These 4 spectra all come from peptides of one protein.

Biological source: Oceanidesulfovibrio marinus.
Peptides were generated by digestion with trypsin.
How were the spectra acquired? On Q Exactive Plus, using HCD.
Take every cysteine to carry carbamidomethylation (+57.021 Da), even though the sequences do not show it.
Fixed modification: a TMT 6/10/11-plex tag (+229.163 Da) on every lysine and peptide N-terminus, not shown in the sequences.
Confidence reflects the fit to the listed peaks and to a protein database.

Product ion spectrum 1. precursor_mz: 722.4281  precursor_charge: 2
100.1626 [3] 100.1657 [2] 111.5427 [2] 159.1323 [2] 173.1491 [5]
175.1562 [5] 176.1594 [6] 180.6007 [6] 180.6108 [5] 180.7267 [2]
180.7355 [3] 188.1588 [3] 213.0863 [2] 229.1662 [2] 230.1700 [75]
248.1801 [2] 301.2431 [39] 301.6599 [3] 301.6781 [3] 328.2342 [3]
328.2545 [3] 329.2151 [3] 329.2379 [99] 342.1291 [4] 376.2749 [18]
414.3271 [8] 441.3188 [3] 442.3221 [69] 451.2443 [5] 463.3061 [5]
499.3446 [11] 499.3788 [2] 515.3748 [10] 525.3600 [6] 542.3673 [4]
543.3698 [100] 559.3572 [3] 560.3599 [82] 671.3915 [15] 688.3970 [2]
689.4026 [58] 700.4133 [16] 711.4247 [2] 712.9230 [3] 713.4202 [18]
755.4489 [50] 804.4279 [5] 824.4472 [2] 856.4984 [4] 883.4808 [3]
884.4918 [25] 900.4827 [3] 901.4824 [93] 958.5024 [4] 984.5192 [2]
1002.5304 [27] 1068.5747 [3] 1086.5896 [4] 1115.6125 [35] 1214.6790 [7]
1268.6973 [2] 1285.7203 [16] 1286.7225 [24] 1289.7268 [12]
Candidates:
  VLTPDEPSK (confident, 99%)
Matched peaks: internal PD (213.0863), whole tag (230.1700), a1 (301.2431), b1 (329.2379), internal PDE (342.1291), y1 (376.2749), a2 (414.3271), b2 (442.3221), y6 2+ (451.2443), y2 (463.3061), a3 (515.3748), b3-H2O (525.3600), b3 (543.3698), y3 (560.3599), y4-H2O (671.3915), y4 (689.4026), precursor-H2O 2+ (713.4202), b5 (755.4489), y5 (804.4279), a6 (856.4984), b6 (884.4918), y6 (901.4824), y7-H2O (984.5192), y7 (1002.5304), b8 (1068.5747), y8 (1115.6125)

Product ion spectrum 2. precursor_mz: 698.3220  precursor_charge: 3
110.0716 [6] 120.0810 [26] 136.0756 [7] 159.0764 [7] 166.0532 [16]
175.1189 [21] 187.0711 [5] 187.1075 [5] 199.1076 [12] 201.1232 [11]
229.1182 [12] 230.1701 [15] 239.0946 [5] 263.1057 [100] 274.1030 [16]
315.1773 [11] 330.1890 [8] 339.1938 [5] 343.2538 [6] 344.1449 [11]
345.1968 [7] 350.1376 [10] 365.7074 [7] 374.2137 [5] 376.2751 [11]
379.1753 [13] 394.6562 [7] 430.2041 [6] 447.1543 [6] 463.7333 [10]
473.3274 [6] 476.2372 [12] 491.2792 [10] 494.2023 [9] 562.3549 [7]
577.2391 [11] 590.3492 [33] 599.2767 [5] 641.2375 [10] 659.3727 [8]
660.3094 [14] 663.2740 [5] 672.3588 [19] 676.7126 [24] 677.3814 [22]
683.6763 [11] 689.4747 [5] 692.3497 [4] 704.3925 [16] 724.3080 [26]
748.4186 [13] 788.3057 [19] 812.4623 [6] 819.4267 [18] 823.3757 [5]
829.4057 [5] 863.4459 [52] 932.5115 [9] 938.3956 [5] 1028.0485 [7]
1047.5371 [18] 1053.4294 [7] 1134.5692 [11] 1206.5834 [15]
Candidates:
  FGGVSADLDDVFM(ox)DGM(ox)R (confident, 99%)
Matched peaks: immonium F (120.0810), y1 (175.1189), whole tag (230.1701), y4-NH3 2+ (239.0946), internal SAD (274.1030), y3-CH4SO (315.1773), internal DLD (344.1449), y3 (379.1753), y6 2+ (394.6562), y4-CH4SO (430.2041), b3 (491.2792), y4 (494.2023), a4 (562.3549), y5-CH4SO (577.2391), b4 (590.3492), y5 (641.2375), b5-H2O (659.3727), b5 (677.3814), y6-CH4SO (724.3080), b6 (748.4186), y6 (788.3057), y7-CH4SO (823.3757), b7 (863.4459), y9-CH4SO (1053.4294), b10 (1206.5834)

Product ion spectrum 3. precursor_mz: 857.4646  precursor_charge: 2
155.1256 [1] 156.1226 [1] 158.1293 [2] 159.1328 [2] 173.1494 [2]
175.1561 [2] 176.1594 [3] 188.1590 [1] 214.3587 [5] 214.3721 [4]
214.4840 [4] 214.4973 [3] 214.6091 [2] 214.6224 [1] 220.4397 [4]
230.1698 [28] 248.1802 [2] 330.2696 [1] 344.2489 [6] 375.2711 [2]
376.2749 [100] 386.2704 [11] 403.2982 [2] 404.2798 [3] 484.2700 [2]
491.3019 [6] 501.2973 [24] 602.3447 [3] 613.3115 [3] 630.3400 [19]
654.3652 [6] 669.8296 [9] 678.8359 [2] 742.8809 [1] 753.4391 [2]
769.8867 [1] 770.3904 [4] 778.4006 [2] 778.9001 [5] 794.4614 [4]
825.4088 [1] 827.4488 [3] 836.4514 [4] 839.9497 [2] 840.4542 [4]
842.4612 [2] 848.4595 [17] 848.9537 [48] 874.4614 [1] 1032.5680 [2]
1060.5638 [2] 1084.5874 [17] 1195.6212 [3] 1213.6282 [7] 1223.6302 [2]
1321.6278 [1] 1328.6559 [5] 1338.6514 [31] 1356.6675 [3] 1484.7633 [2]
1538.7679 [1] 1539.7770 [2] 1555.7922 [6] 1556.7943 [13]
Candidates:
  RDEPFSVYDK (confident, 99%)
Matched peaks: whole tag (230.1698), y1 (376.2749), b1 (386.2704), b2-NH3 (484.2700), y2 (491.3019), b2 (501.2973), a3 (602.3447), b3-NH3 (613.3115), b3 (630.3400), y3 (654.3652), b9 2+ (669.8296), y4 (753.4391), precursor-H2O 2+ (848.4595), precursor-NH3 2+ (848.9537), b5 (874.4614), a7 (1032.5680), b7 (1060.5638), y7 (1084.5874), y8-H2O (1195.6212), y8 (1213.6282), b8 (1223.6302), b9-NH3 (1321.6278), y9 (1328.6559), b9 (1338.6514)

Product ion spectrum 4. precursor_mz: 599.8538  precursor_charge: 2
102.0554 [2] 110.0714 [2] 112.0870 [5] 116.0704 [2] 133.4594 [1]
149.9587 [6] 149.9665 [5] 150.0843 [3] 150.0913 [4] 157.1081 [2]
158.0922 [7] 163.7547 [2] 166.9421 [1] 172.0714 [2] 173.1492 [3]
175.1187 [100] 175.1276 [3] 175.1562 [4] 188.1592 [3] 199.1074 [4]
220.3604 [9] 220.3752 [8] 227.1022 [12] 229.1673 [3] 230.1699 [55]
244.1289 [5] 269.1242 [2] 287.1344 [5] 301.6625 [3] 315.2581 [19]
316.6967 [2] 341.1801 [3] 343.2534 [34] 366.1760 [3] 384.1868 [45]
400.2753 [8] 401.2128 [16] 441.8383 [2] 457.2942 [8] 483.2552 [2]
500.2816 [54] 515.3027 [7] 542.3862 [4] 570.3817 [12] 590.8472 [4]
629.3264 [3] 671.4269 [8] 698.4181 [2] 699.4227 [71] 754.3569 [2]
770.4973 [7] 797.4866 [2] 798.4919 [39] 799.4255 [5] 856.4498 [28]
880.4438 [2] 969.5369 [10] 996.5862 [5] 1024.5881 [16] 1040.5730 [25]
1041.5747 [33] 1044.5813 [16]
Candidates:
  LGGIEVPER (confident, 99%)
Matched peaks: immonium E (102.0554), immonium R-NH3 (112.0870), y1-H2O (157.1081), y1-NH3 (158.0922), y1 (175.1187), internal PE-CO (199.1074), internal PE (227.1022), whole tag (230.1699), y2-NH3 (287.1344), a1 (315.2581), b1 (343.2534), y3-NH3 (384.1868), b2 (400.2753), y3 (401.2128), b3 (457.2942), y4-NH3 (483.2552), y4 (500.2816), a4 (542.3862), b4 (570.3817), precursor-H2O 2+ (590.8472), y5 (629.3264), a5 (671.4269), b5 (699.4227), a6 (770.4973), b6 (798.4919), y7 (799.4255), y8 (856.4498), a8 (996.5862), b8 (1024.5881)

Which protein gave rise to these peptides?
NADH-quinone oxidoreductase subunit D (nuoD, A0ABX6NP24).

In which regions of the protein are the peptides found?
VLTPDEPSK (6-14), LGGIEVPER (122-130), FGGVSADLDDVFMDGMR (193-209), RDEPFSVYDK (268-277).

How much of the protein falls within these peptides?
They cover 11% of the protein, 45 of its 406 residues.